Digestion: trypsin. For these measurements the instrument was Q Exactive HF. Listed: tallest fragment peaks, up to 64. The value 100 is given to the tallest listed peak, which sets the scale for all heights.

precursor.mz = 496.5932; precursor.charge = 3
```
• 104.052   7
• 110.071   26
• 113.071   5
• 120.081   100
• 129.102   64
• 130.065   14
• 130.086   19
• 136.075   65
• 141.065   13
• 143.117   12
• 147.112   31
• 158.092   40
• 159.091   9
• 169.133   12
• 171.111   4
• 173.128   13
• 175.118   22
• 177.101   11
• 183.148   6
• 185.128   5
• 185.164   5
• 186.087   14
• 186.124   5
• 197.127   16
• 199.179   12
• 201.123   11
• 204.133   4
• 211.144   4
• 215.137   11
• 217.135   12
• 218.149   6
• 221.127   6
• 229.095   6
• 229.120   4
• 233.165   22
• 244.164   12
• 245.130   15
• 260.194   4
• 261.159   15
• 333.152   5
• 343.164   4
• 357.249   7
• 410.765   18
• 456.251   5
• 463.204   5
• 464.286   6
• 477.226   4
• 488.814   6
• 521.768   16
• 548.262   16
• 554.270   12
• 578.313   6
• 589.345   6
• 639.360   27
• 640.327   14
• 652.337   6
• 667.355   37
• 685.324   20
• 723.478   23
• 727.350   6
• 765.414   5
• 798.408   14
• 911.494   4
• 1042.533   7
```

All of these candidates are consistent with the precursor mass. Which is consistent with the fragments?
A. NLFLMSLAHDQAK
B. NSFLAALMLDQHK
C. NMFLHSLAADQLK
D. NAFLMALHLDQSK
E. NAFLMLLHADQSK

E

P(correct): 0.99
What each peak is:
- Imm-M, 104.05
- Imm-H, 110.07
- Imm-F, 120.08
- y1-H2O, 129.10
- y1-NH3, 130.09
- y1, 147.11
- a2, 158.09
- b2, 186.09
- b3, 333.15
- y6(2+), 343.16
- y8(2+), 456.25
- y4, 477.23
- y9(2+), 521.77
- y5, 548.26
- y10(2+), 578.31
- y6, 685.32
- y7, 798.41
- y8, 911.49
- y9, 1042.53
Probably co-isolated: RYFSLPPVVAPLK [z=3] - y2 260.19, y3 357.25, b4 554.27, b5 667.36, y7 723.48